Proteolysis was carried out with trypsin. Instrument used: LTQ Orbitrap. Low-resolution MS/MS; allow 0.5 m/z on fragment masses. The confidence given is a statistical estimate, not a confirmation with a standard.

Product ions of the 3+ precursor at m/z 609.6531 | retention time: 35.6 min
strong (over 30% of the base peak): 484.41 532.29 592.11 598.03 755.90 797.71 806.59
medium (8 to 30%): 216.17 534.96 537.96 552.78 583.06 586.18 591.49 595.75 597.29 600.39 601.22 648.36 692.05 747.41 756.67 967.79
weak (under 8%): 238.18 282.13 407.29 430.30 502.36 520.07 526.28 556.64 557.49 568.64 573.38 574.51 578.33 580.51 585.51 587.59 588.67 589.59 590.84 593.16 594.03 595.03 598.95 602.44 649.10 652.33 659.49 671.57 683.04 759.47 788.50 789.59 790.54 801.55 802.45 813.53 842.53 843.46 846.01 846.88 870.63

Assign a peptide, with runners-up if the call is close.
SQTQSLNTPGPTLSHPR[Label:13C(6)] (confident, 99%)

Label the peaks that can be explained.
216.17 (b2), 484.41 (y9^2), 502.36 (y4), 532.29 (b5), 534.96 (y10^2), 583.06 (y11-H2O^2), 592.11 (y11^2), 597.29 (y5-H2O), 598.03 (b12-H2O^2), 648.36 (y12^2), 692.05 (y13^2), 755.90 (y14^2), 759.47 (b7), 797.71 (y15-H2O^2), 806.59 (y15^2), 813.53 (y7), 967.79 (y9)

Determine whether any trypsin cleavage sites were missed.
There are none.

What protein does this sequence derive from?
Vinexin (Sorbs3, Q9R1Z8), residues 641 to 657.

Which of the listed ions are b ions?
b2, b5 and b7.

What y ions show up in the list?
y4, y7, y9, y10, y11, y12, y13, y14 and y15.